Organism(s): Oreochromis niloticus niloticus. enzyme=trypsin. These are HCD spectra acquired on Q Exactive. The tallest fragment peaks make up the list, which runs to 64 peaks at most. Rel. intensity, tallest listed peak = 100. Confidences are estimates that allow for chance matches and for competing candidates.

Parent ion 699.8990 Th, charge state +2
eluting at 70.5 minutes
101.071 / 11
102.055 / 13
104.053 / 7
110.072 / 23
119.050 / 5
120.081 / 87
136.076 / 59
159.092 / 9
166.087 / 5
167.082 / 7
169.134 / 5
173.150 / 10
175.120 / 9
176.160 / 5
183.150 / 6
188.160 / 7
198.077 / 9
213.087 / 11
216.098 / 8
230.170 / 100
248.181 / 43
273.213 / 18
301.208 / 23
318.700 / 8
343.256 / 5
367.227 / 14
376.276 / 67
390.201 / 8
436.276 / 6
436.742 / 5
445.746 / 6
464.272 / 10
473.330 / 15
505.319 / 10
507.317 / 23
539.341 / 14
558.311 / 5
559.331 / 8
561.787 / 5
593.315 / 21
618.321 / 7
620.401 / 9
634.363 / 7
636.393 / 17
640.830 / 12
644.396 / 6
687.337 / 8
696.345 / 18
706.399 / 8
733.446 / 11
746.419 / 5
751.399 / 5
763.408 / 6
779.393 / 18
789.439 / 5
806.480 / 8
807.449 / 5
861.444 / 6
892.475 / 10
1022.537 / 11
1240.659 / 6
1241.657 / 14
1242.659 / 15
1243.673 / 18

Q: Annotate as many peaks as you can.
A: 102.055 immonium E, 104.053 immonium M, 136.076 immonium Y, 159.092 immonium W, 230.170 cleaved tag, 273.213 a1, 301.208 b1, 376.276 y1, 436.276 a2, 464.272 b2, 507.317 y2, 593.315 b3, 620.401 y3, 751.399 a4, 779.393 b4, 806.480 y4, 892.475 b5

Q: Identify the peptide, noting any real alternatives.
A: {"[+229.1629]-AYEWIMK[+229.1629]": "99%"}

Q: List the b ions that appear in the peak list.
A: b1, b2, b3, b4 and b5.

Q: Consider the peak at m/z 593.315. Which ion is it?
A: For m/z 593.315, the assignment is b3: the first 3 residues (AYE), charge 1+.

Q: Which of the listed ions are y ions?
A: y1, y2, y3 and y4.